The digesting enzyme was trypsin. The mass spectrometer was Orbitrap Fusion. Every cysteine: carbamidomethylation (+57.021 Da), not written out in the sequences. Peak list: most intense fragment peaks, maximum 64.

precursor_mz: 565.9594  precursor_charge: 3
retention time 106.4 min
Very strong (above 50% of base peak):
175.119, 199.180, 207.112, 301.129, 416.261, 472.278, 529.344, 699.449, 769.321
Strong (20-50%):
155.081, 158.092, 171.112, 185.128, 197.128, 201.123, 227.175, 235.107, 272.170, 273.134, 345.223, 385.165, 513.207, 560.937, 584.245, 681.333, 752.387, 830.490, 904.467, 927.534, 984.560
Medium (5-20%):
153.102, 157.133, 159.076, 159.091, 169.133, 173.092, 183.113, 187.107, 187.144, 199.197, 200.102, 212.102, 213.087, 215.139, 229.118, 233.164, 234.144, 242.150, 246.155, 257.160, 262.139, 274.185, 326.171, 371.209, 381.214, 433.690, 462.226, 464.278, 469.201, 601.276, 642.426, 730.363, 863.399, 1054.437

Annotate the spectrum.
| m/z | ion |
|---|---|
| 699.449 | y7 |
| 529.344 | y5 |
| 175.119 | y1 |
| 416.261 | y4 |
| 199.180 | int LL-CO |
| 769.321 | b7 |
| 301.129 | b2 |
| 830.490 | y8 |
| 227.175 | int LL |
| 171.112 | int GL |
| 345.223 | y3 |
| 155.081 | int GP |
| 273.134 | a2 |
| 927.534 | y9 |
| 513.207 | b4 |
| 584.245 | b5 |
| 984.560 | y10 |
| 158.092 | y1-NH3 |
| 185.128 | int LA |
| 385.165 | b7++ |
| 274.185 | y2 |
| 157.133 | int LA-CO |
| 257.160 | y2-NH3 |
| 433.690 | b8++ |
| 213.087 | int PD |
| 642.426 | y6 |
| 1054.437 | b10 |
| 469.201 | int PDAQG |
| 242.150 | int AAV |
| 200.102 | int AQ |
| 464.278 | y9++ |

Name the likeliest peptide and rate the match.
HYPDAQGPMGLLAAVR
Est. probability: 0.99
Other contenders: none in contention

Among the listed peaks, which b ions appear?
b2, b4, b5, b7, b8 and b10.